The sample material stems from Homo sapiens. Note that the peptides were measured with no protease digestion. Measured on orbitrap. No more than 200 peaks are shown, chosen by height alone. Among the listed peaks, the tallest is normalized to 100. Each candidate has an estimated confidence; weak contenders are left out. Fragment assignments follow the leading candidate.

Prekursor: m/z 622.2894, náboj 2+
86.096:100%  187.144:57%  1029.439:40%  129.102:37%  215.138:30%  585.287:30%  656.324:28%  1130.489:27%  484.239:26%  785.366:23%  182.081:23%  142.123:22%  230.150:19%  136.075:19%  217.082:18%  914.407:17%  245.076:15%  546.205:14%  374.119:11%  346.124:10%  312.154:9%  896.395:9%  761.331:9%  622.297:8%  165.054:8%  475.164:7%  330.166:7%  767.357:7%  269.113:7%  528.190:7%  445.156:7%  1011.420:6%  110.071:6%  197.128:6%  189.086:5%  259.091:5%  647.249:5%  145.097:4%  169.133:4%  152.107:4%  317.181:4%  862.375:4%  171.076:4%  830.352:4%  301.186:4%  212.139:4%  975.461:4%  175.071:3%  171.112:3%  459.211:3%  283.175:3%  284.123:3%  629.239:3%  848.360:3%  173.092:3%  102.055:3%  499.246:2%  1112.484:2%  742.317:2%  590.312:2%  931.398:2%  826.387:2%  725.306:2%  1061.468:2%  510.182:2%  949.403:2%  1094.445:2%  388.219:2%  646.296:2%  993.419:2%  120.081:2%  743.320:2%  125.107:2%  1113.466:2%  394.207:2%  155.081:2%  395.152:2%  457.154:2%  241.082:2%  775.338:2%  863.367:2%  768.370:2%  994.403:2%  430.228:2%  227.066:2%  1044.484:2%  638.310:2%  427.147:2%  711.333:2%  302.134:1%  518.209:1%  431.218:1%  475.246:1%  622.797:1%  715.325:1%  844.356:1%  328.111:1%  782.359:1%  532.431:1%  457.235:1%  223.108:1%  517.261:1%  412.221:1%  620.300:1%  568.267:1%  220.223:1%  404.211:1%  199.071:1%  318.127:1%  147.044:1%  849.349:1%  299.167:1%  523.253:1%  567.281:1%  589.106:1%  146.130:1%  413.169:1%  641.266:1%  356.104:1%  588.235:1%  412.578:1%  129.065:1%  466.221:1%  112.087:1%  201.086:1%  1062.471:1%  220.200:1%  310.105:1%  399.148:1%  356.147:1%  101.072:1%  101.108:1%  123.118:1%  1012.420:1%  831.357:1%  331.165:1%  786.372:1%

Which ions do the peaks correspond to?
mz,ion
182.081,y1 +Y
269.113,y2 +S
356.147,y3 +S
484.239,y4 +K
585.287,y5 +T
656.324,y6 +A
785.366,y7 +E
914.407,y8 +E
1029.439,y9 +D
1130.489,y10 +T
215.138,b2 +IT
330.166,b3 +D
459.211,b4 +E
975.461,b9
567.281,y5-H2O
638.310,y6-H2O
767.357,y7-H2O
896.395,y8-H2O
1011.420,y9-H2O
1113.466,y10-NH3
197.128,b2-H2O
312.154,b3-H2O
742.317,b7-H2O
1044.484,b10-H2O
187.144,a2
145.097,int(AT-CO)
155.081,int(AT-H2O)
173.092,int(AT)
175.071,int(SS)
189.086,int(TD-CO)
199.071,int(TD-H2O)
201.086,int(EA)
212.139,int(TK-H2O)
217.082,int(TD)
227.066,int(DE-H2O)
230.150,int(TK)
241.082,int(EE-H2O)
245.076,int(DE)
259.091,int(EE)
283.175,int(ATK-H2O)
284.123,int(EAT-H2O)
301.186,int(ATK)
302.134,int(EAT)
317.181,int(TKS)
328.111,int(TDE-H2O)
346.124,int(TDE)
374.119,int(DEE)
388.219,int(ATKS)
404.211,int(TKSS)
430.228,int(EATK)
445.156,int(DEEA)
475.164,int(TDEE)
86.096,immonium L/I
101.108,immonium K
102.055,immonium E
136.075,immonium Y
743.320,b7-H2O iso1
786.372,y7 iso1
1012.420,y9-H2O iso1

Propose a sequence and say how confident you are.
ITDEEATKSSY - 99%

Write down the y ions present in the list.
y1, y2, y3, y4, y5, y6, y7, y8, y9 and y10.

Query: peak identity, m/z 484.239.
The peak at m/z 484.239 is the ion y4, which here means the last 4 residues (KSSY), charge 1+.

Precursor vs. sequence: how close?
Calculated m/z 622.2881 implies an error of +2.1 ppm.